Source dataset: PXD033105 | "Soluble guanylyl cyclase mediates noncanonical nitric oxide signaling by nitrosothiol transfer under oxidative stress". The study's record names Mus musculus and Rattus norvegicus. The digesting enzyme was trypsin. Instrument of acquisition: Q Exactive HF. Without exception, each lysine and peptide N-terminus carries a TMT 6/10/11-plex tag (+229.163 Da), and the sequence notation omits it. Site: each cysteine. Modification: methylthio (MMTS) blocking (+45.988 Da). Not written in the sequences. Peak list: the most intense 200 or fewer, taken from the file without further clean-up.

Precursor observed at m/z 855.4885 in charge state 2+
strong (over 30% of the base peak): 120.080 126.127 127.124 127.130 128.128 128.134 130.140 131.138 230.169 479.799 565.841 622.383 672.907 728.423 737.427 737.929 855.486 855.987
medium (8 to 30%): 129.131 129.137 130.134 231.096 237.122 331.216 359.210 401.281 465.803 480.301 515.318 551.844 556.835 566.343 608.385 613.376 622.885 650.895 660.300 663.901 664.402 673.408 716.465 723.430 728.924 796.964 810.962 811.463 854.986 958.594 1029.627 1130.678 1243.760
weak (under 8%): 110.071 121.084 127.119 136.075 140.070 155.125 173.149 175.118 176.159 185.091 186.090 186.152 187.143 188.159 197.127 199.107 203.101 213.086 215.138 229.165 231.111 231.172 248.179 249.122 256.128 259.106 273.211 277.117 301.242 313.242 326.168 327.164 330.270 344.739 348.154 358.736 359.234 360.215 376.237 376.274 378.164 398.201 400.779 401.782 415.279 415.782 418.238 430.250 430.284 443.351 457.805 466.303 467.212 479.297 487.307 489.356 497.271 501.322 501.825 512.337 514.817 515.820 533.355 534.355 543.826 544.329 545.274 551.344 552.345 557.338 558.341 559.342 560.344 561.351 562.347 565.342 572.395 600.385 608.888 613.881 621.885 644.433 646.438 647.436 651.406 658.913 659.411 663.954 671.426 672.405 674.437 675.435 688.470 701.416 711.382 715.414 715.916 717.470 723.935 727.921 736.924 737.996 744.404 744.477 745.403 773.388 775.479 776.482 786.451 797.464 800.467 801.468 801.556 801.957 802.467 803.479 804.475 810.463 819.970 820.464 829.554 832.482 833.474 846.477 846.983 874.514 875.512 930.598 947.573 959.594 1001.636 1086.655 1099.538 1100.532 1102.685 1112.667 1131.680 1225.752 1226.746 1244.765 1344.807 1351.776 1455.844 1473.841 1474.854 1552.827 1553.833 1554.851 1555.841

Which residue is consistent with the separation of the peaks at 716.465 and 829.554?
Peak-to-peak difference 113.089; matches leucine or isoleucine (L/I), residue mass 113.084.

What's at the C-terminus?
A, that is, alanine.

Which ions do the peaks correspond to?
737.427 b9++; 855.486 precursor++; 230.169 tag ion; 127.130 reporter ion; 120.080 Imm-F; 126.127 reporter ion; 855.987 precursor++ M+1; 672.907 b8++; 128.134 reporter ion; 737.929 b9++ M+1; 565.841 b6++; 128.128 reporter ion; 728.423 b9-H2O++; 622.383 b7++; 127.124 reporter ion; 130.140 reporter ion; 131.138 reporter ion; 129.137 reporter ion; 130.134 reporter ion; 810.962 b10++; 129.131 reporter ion; 663.901 b8-H2O++; 728.924 b9-H2O++ M+1; 673.408 b8++ M+1; 237.122 y2+; 622.885 b7++ M+1; 566.343 b6++ M+1; 515.318 b5++; 359.210 b1+; 811.463 b10++ M+1; 613.376 b7-H2O++; 556.835 b6-H2O++; 331.216 a1+; 958.594 b4+; 1130.678 b6+; 1243.760 b7+; 664.402 b8-H2O++ M+1; 231.096 int(TE); 716.465 b2+; 1029.627 b5+; 1473.841 b9+; 203.101 int(TE-CO); 846.983 precursor-H2O++ M+1; 846.477 precursor-H2O++; 829.554 b3+; 515.820 b5++ M+1; 1344.807 b8+; 231.172 tag ion M+1; 249.122 int(EF-CO); 801.556 a3+; 187.143 int(TI-CO); 688.470 a2+; 930.598 a4+; 1131.680 b6+ M+1; 1112.667 b6-H2O+; 613.881 b7-H2O++ M+1; 1225.752 b7-H2O+; 378.164 int(TEF); 959.594 b4+ M+1; 557.338 b6-H2O++ M+1; 215.138 int(TI); 197.127 int(TI-H2O); 1474.854 b9+ M+1; 1244.765 b7+ M+1; 348.154 y3-H2O+; 213.086 int(TE-H2O); 121.084 Imm-F M+1; 801.957 b10-H2O++; 277.117 int(EF); 360.215 b1+ M+1; 1455.844 b9-H2O+; 717.470 b2+ M+1; 671.426 int(KLEA); 259.106 int(EF-H2O); 1001.636 a5+; 127.119 reporter ion; 1102.685 a6+; 600.385 int(KLE); 467.212 y4+; 1226.746 b7-H2O+ M+1

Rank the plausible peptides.
* EKLEATITEFA: very high, 99%

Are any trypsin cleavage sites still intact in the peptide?
Yes, 1: after K2.

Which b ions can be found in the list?
b1, b2, b3, b4, b5, b6, b7, b8, b9 and b10.

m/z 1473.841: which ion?
What appears at m/z 1473.841 is b9+, namely the first 9 residues (EKLEATITE), charge 1+.